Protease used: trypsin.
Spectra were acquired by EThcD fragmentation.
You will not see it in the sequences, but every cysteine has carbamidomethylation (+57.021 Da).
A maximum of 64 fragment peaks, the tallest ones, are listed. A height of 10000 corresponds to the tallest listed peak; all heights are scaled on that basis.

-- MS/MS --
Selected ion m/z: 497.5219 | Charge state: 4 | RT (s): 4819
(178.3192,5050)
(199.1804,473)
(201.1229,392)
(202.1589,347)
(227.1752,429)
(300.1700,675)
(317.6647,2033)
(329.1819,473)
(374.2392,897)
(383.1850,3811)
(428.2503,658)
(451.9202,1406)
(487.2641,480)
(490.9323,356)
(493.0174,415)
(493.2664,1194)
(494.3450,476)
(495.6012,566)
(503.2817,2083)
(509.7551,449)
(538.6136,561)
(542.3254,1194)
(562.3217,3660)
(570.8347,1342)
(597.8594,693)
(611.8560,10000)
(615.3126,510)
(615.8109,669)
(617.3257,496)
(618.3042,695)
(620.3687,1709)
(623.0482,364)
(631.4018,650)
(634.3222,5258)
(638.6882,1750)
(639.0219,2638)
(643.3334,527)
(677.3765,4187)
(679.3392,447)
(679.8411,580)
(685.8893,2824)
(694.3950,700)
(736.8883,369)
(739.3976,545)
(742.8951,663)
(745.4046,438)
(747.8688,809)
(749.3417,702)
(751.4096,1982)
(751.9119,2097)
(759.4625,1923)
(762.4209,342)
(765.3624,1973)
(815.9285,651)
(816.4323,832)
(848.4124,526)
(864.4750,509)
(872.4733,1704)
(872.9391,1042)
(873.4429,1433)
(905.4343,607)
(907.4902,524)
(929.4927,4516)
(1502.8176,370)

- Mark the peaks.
  y3 +INK at 374.24, y4 +E at 503.28, y5 +M at 634.32, y5++ at 317.66, y6 +M at 765.36, y6++ at 383.19, y9++ +PGV at 509.76, z4 at 487.26, z5 +M at 618.30, z6 +M at 749.34, z7 +V at 848.41, z8 +G at 905.43, z11++ +NIP at 615.31, z12++ +Q at 679.34, z13++ +H at 747.87, z15++ +HI at 872.94, b2 +LL at 227.18, b10++ at 562.32, b11++ +V at 611.86, b12++ +M at 677.38, b12+++ at 451.92, b13++ +M at 742.90, b13+++ at 495.60, b14+++ +E at 538.61, c4 at 494.35, c5 +H at 631.40, c6 +Q at 759.46, c9++ +NIP at 542.33, c10++ +G at 570.83, c11++ +V at 620.37, c12++ +M at 685.89, c13++ +M at 751.41, c14++ +E at 815.93, c15++ +I at 872.47, c16++ +N at 929.49, a2 at 199.18, prec-H2O++++ at 493.02, prec-NH3++++ at 493.27, z11++ M+1 at 615.81, z12++ M+1 at 679.84, c13++ M+1 at 751.91, c14++ M+1 at 816.43, z15++ M+1 at 873.44

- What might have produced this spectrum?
  LLHIHQNIPGVMMEINK
Conf.: secure

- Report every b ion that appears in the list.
  b2, b10, b11, b12, b13 and b14.

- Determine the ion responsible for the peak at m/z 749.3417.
  That's z6 at m/z 749.3417, in other words the last 6 residues (MMEINK), charge 1+.